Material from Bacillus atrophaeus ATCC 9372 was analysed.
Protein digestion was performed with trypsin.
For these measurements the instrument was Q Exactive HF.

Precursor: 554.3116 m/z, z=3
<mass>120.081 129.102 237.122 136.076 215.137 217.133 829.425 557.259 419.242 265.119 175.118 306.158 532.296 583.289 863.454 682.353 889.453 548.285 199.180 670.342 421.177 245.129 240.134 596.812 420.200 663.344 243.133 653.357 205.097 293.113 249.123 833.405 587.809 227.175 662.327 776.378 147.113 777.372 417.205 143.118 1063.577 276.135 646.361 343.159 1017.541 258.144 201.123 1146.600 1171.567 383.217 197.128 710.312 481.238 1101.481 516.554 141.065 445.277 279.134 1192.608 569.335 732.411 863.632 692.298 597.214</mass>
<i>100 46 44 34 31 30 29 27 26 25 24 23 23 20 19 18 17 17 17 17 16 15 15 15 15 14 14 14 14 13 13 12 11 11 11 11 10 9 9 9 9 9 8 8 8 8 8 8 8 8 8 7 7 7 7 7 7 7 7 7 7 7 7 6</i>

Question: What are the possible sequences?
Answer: ELIIESLSIMKEQK (confidence 99%)

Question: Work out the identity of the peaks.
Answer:
y1-18	129.102
a2	215.137
y9^2	532.296
y7	863.454
y10^2	596.812
y5	663.344
b2	243.133
y11^2	653.357
y10-18^2	587.809
y1	147.113
y9	1063.577
y2-17	258.144
y10	1192.608

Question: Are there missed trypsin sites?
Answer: Total missed: 1 (after K11).